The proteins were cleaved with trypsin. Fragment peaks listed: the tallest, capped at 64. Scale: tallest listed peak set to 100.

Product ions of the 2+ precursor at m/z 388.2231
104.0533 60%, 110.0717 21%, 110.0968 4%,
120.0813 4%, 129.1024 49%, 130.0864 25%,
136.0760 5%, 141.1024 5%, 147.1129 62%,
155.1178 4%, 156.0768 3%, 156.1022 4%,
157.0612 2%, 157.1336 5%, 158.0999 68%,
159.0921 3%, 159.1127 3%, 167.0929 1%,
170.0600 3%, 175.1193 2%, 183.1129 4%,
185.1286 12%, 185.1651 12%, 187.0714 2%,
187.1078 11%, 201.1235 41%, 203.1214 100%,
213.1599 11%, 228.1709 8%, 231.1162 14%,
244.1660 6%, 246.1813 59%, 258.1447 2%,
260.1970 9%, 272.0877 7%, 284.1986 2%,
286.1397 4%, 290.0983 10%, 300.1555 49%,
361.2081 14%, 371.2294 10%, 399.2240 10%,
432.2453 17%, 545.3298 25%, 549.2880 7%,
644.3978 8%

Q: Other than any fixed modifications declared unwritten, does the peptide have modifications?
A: No modifications to list.

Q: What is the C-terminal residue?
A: It is lysine (K).

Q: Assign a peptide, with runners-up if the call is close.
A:
1. MVIADVK (prob. 0.99)

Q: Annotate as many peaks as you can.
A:
104.0533	immonium M
129.1024	y1-H2O
130.0864	y1-NH3
147.1129	y1
157.1336	IA-CO internal
185.1286	IA internal
185.1651	VI-CO internal
187.0714	AD internal
203.1214	a2
213.1599	VI internal
228.1709	y2-H2O
231.1162	b2
246.1813	y2
284.1986	VIA internal
286.1397	ADV internal
300.1555	IAD internal
361.2081	y3
399.2240	VIAD internal
432.2453	y4
545.3298	y5
644.3978	y6

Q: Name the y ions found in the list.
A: y1, y2, y3, y4, y5 and y6.

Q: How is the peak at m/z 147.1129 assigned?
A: The peak at m/z 147.1129 belongs to y1, i.e. the last residue (K), charge 1+.

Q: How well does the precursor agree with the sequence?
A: m/z (calc) = 388.2228; error = +0.9 ppm.

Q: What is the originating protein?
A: Alpha-1-inhibitor 3 (A1i3, P14046), residues 1381 to 1387; it is shared, with other genes numbering 7.